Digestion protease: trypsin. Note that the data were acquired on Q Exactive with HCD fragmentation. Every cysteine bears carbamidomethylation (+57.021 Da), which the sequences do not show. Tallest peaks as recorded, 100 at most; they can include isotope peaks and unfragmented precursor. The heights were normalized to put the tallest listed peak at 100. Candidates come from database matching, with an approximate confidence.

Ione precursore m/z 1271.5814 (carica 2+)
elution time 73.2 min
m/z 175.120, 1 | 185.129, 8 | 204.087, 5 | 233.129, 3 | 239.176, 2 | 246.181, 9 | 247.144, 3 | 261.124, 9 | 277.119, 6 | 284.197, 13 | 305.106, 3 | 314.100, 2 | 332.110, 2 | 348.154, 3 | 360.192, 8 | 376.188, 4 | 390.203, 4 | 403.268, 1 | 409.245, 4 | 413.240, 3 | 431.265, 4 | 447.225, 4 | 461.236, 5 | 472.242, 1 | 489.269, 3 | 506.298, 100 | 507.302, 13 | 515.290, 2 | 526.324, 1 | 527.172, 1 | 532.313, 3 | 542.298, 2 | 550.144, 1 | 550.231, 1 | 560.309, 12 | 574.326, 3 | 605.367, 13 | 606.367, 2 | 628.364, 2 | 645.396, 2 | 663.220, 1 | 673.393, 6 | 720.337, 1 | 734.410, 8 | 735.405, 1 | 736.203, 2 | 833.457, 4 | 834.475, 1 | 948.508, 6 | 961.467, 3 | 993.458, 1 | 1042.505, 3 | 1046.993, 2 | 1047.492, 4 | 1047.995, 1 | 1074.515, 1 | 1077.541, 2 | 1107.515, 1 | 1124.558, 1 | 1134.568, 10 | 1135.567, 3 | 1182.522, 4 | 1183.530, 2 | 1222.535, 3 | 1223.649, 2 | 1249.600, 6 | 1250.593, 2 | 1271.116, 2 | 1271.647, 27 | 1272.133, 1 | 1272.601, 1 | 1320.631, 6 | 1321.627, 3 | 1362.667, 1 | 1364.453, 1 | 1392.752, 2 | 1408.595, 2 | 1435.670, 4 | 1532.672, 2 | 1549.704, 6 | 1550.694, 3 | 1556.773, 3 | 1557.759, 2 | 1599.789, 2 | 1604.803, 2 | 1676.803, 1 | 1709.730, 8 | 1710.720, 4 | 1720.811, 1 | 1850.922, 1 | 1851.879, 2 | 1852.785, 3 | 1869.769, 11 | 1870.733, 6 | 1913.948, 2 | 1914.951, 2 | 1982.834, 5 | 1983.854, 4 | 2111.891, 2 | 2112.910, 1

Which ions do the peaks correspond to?
246.181 (y2 +VK), 409.245 (y3 +Y), 506.298 (y4 +P), 605.367 (y5 +V), 734.410 (y6 +E), 948.508 (y8 +DV), 1077.541 (y9 +E), 1134.568 (y10 +G), 1249.600 (y11 +D), 1320.631 (y12 +A), 1435.670 (y13 +D), 1549.704 (y14 +N), 1709.730 (y15 +C), 1869.769 (y16 +C), 1982.834 (y17 +L), 2111.891 (y18 +E), 185.129 (b2 +AL), 284.197 (b3 +V), 431.265 (b4 +F), 560.309 (b5 +E), 673.393 (b6 +L), 993.458 (b8 +CC), 1222.535 (b10 +ND), 1408.595 (b12 +AD), 489.269 (y4-17), 1532.672 (y14-17), 542.298 (b5-18), 403.268 (a4), 532.313 (a5), 645.396 (a6), 233.129 (int PY-28), 247.144 (int VF), 261.124 (int PY), 277.119 (int FE), 360.192 (int VPY), 376.188 (int VFE), 390.203 (int FEL), 550.231 (int FELC), 507.302 (y4 13C), 606.367 (y5 13C), 1135.567 (y10 13C), 1250.593 (y11 13C), 1321.627 (y12 13C), 1710.720 (y15 13C), 1983.854 (y17 13C), 2112.910 (y18 13C)

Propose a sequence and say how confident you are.
ALVFELCCNDADGEDVEVPYVK, probability 0.99